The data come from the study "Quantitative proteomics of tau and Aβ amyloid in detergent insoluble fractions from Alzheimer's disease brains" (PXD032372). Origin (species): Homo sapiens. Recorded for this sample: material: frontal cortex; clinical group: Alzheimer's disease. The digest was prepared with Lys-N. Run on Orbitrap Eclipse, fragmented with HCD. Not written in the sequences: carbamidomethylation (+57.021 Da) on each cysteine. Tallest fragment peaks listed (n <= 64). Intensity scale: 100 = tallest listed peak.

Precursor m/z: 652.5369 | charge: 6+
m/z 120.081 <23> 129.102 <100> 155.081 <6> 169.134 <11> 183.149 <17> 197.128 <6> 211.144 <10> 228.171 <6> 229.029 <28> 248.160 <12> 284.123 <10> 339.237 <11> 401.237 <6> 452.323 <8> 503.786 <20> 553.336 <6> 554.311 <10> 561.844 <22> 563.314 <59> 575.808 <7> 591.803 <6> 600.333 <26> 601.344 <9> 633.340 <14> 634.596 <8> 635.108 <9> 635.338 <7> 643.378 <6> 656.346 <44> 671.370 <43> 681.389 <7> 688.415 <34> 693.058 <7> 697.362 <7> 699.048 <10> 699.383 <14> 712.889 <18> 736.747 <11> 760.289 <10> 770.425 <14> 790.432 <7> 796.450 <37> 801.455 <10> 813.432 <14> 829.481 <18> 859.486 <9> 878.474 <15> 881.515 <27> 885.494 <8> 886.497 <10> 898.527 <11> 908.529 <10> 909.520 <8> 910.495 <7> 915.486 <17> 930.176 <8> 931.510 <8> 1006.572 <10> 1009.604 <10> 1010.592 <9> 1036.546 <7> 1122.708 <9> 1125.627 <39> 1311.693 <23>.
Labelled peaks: y2 248.160; y8 915.486; y10 1125.627; y10^2+ 563.314; y12 1311.693; y12^2+ 656.346; y13^2+ 712.889; y19^3+ 699.048; y20^3+ 736.747; y21^3+ 770.425; y22^3+ 813.432; y26^3+ 930.176; b2 228.171; b6 600.333; b7 671.370; b9 881.515; b10 1009.604; b11^2+ 561.844; b14^2+ 688.415; b16^2+ 801.455; b18^2+ 908.529; b23^3+ 796.450; b24^3+ 829.481; y10-H2O^2+ 554.311; b2-NH3 211.144; b11-NH3^2+ 553.336; b20-NH3^2+ 1006.572; a7 643.378; GP internal 155.081; PV-CO internal 169.134; PV internal 197.128; GPE internal 284.123; PIK internal 339.237; PIKI internal 452.323; y19^3+ isotope 699.383
Peptide: KVLDSGAPIKIPVGPETLGRIMNVIGEPIDERGPIKT
Confidence in the match: high, 90%
Could also be: none in contention
Modified residues: none
Elemental formula: C174H297N47O52S
Theoretical neutral mass: 3909.1761 Da
Error: +0.4 ppm
Matched intensity: 61%
Bond coverage: 17 of 36
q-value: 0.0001
Organism: Homo sapiens
Order not fixed by the main ion series: K1-V2, L3-G6, P8-I9, P12-G14, G19-N23, G26-E27, P28-I29, D30-I35, K36-T37